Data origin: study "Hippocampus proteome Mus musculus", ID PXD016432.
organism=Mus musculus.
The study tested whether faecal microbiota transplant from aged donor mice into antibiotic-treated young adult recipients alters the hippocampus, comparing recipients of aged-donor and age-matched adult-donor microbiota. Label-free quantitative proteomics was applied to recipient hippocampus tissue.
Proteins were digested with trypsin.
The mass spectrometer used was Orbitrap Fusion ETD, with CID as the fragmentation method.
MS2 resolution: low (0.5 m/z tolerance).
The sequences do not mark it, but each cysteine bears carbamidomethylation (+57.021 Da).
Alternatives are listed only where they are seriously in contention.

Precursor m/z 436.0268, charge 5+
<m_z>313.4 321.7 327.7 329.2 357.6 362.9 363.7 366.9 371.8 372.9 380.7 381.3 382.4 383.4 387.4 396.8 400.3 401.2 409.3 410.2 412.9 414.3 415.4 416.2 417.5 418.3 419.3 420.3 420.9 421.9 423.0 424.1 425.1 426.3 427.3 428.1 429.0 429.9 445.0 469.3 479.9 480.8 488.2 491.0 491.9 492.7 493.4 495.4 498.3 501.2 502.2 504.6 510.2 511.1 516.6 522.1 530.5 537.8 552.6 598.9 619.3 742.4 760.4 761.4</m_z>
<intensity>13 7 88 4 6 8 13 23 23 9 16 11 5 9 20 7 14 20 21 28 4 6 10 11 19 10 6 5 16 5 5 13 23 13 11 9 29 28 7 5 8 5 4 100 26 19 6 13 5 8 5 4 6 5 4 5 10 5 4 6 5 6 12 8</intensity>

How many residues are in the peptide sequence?
It contains 19 residues.

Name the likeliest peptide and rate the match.
RPSQRSKYLATASTMDHAR (confidence 0.98)

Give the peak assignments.
ion	m/z
y3	383.4
y7²⁺	409.3
b7²⁺	420.9
b4	469.3
y9²⁺	495.4
y4	498.3